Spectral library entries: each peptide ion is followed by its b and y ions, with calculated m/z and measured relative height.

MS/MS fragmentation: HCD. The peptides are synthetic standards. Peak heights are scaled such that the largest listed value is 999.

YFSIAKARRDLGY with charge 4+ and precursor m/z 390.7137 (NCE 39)
625.354(999) "y(11) 2+"
525.296(869) "y(9) 2+"
581.838(440) "y(10) 2+"
182.081(240) "y(1)"
489.778(200) "y(8) 2+"
239.103(150) "y(2)"
441.251(110) "b(11) 3+"
311.139(100) "b(2)"
425.730(100) "y(7) 2+"
623.315(60) "y(5)"
398.171(30) "b(3)"
460.258(30) "b(12) 3+"
352.187(10) "y(3)"
850.453(10) "y(7)"
1049.585(10) "y(9)"

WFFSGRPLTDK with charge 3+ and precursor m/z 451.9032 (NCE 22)
510.777(999) "y(9) 2+"
584.311(709) "y(10) 2+"
437.243(210) "y(8) 2+"
334.155(90) "b(2)"
147.113(50) "y(1)"
604.298(40) "b(10) 2+"
573.324(30) "y(5)"
873.479(30) "y(8)"
393.727(20) "y(7) 2+"
262.140(10) "y(2)"

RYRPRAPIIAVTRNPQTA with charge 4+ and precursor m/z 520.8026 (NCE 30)
630.703(999) "b(16) 3+"
398.912(390) "b(10) 3+"
555.666(330) "b(14) 3+"
597.865(310) "b(10) 2+"
191.103(270) "y(2)"
375.233(180) "b(9) 3+"
505.804(160) "b(8) 2+"
562.346(130) "b(9) 2+"
787.406(120) "y(7)"
431.935(110) "b(11) 3+"
517.651(90) "b(13) 3+"
337.538(80) "b(8) 3+"
664.385(80) "b(17) 3+"
588.016(50) "b(15) 3+"
886.474(50) "y(8)"
647.399(40) "b(11) 2+"
957.511(40) "y(9)"
465.617(30) "b(12) 3+"
686.358(30) "y(6)"
416.214(20) "y(4)"

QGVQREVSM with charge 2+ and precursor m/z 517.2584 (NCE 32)
237.090(999) "y(2)"
150.058(729) "y(1)"
749.361(569) "y(6)"
905.451(500) "y(8)"
442.733(400) "b(8) 2+"
848.429(350) "y(7)"
621.302(320) "y(5)"
797.426(300) "b(7)"
285.156(240) "b(3)"
186.087(170) "b(2)"
698.358(170) "b(6)"
884.458(120) "b(8)"
424.718(80) "y(7) 2+"
349.683(40) "b(6) 2+"
569.315(40) "b(5)"
399.217(30) "b(7) 2+"

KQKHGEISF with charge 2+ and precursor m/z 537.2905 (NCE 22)
454.751(999) "b(8) 2+"
411.235(539) "b(7) 2+"
689.325(440) "y(6)"
253.118(340) "y(2)"
385.256(340) "b(3)"
821.463(310) "b(7)"
945.479(260) "y(8)"
817.420(210) "y(7)"
708.379(140) "b(6)"
473.243(130) "y(8) 2+"
522.315(120) "b(4)"
166.086(90) "y(1)"
366.202(90) "y(3)"
257.161(70) "b(2)"
354.693(60) "b(6) 2+"
552.266(60) "y(5)"

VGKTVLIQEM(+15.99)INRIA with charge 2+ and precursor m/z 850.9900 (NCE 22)
806.466(999) "b(14) 2+"
749.924(679) "b(13) 2+"
711.476(350) "b(7)"
598.392(310) "b(6)"
990.504(310) "y(8)"
485.308(280) "b(5)"
1103.588(270) "y(9)"
1216.672(230) "y(10)"
386.240(200) "b(4)"
285.192(170) "b(3)"
473.283(170) "y(4)"
862.445(170) "y(7)"
839.535(120) "b(8)"
359.240(100) "y(3)"
772.945(100) "y(13) 2+"
733.403(90) "y(6)"
1416.788(90) "y(12)"
1315.740(80) "y(11)"
586.367(70) "y(5)"
968.578(70) "b(9)"
801.456(60) "y(14) 2+"
1115.613(40) "b(10)"
1228.697(40) "b(11)"
1342.740(40) "b(12)"
157.097(10) "b(2)"

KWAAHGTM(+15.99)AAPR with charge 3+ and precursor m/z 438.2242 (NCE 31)
592.785(999) "y(11) 2+"
428.708(960) "y(8) 2+"
499.745(764) "y(10) 2+"
561.281(764) "y(5)"
719.350(666) "y(7)"
414.246(568) "y(4)"
464.227(431) "y(9) 2+"
175.119(294) "y(1)"
272.172(274) "y(2)"
297.661(255) "b(5) 2+"
343.209(255) "y(3)"
326.172(176) "b(6) 2+"
662.329(157) "y(6)"
457.256(137) "b(4)"
594.315(137) "b(5)"
856.409(137) "y(8)"
281.144(118) "y(5) 2+"
927.447(118) "y(9)"
450.213(98) "b(8) 2+"
376.696(78) "b(7) 2+"
158.094(59) "b(2) 2+"
331.668(59) "y(6) 2+"
485.732(59) "b(9) 2+"
521.250(59) "b(10) 2+"
998.484(59) "y(10)"

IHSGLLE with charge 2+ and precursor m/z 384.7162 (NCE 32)
148.060(999) "y(1)"
508.288(659) "b(5)"
395.204(450) "b(4)"
251.150(420) "b(2)"
261.145(100) "y(2)"
338.182(90) "b(3)"
621.372(60) "b(6)"

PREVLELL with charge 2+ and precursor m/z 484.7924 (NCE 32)
724.399(999) "b(6)"
837.483(230) "b(7)"
132.102(200) "y(1)"
595.356(190) "b(5)"
245.186(130) "y(2)"
482.272(110) "b(4)"
362.703(80) "b(6) 2+"
254.161(30) "b(2)"
298.182(30) "b(5) 2+"
241.640(20) "b(4) 2+"
383.204(20) "b(3)"

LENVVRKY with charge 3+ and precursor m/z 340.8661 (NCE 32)
565.346(999) "y(4)"
664.414(470) "y(5)"
466.277(370) "y(3)"
182.081(150) "y(1)"
310.176(150) "y(2)"
778.457(120) "y(6)"
332.711(90) "y(5) 2+"
389.732(60) "y(6) 2+"
243.134(50) "b(2)"
283.176(40) "y(4) 2+"
454.253(30) "y(7) 2+"
357.177(10) "b(3)"

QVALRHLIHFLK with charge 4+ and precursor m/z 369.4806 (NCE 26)
416.596(999) "y(10) 3+"
407.265(460) "y(3)"
147.113(420) "y(1)"
544.324(420) "y(4)"
272.666(300) "y(4) 2+"
260.197(240) "y(2)"
392.917(220) "y(9) 3+"
443.603(160) "b(11) 3+"
657.408(160) "y(5)"
204.136(150) "y(3) 2+"
624.390(150) "y(10) 2+"
355.222(120) "y(8) 3+"
449.619(100) "y(11) 3+"
385.750(90) "y(6) 2+"
329.208(60) "y(5) 2+"
454.279(60) "y(7) 2+"
588.872(50) "y(9) 2+"
770.492(50) "y(6)"
303.189(40) "y(7) 3+"
534.825(30) "b(9) 2+"
931.584(30) "b(8)"

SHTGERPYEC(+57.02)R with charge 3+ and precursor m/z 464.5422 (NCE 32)
584.264(999) "y(9) 2+"
225.098(400) "b(2)"
533.740(280) "y(8) 2+"
724.308(160) "y(5)"
335.150(130) "y(2)"
175.119(70) "y(1)"
440.708(50) "y(6) 2+"
326.146(40) "b(3)"
362.658(30) "y(5) 2+"
464.192(30) "y(3)"
652.794(30) "y(10) 2+"
334.659(10) "b(6) 2+"
627.255(10) "y(4)"

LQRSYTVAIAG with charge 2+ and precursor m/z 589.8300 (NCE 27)
919.500(999) "b(8)"
460.253(619) "b(8) 2+"
1032.584(240) "b(9)"
147.076(230) "y(2)"
424.735(160) "b(7) 2+"
516.795(160) "b(9) 2+"
848.462(160) "b(7)"
260.160(90) "y(3)"
749.394(60) "b(6)"
552.314(50) "b(10) 2+"
242.150(20) "b(2)"
331.198(20) "y(4)"
375.201(20) "b(6) 2+"
648.346(20) "b(5)"
398.251(10) "b(3)"

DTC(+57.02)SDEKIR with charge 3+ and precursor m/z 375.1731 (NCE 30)
454.219(999) "y(7) 2+"
175.119(949) "y(1)"
374.203(739) "y(6) 2+"
288.203(659) "y(2)"
747.400(559) "y(6)"
545.341(539) "y(4)"
660.367(519) "y(5)"
416.298(410) "y(3)"
273.174(320) "y(4) 2+"
330.687(180) "y(5) 2+"
217.082(150) "b(2)"
208.653(80) "y(3) 2+"
504.743(50) "y(8) 2+"